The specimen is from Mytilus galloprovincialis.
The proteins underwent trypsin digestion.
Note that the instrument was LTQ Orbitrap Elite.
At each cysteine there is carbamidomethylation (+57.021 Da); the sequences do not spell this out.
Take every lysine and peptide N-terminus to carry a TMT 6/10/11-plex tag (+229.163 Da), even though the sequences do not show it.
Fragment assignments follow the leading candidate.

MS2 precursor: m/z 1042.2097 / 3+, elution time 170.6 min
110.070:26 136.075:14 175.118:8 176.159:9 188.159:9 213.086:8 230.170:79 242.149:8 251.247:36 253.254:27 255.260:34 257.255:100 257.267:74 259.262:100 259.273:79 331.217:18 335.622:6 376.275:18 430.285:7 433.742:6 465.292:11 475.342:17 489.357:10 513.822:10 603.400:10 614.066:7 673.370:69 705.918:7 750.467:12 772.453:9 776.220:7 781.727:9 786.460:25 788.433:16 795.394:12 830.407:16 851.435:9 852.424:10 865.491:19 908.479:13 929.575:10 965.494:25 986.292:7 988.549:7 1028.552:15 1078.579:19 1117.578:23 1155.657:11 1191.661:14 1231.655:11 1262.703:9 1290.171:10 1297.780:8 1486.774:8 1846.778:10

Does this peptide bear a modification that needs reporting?
Modifications to report: none.

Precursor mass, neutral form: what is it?
Subtract 1.00728 from the m/z and multiply the result by 3: 3123.607 Da.

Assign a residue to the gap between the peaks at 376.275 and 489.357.
The residue mass of leucine or isoleucine (L/I) is 113.084, which matches the gap of 113.082.

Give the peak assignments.
110.070: imm H, 136.075: imm Y, 230.170: intact tag, 331.217: b1, 376.275: y1, 489.357: y2, 603.400: y3, 673.370: b4, 750.467: y4, 786.460: b5, 865.491: y5, 988.549: b7, 1028.552: y6, 1117.578: b8

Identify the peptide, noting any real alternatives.
  TLNDITTEITTNINGEHYDFNIK: very high

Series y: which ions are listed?
y1, y2, y3, y4, y5 and y6.

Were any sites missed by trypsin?
No.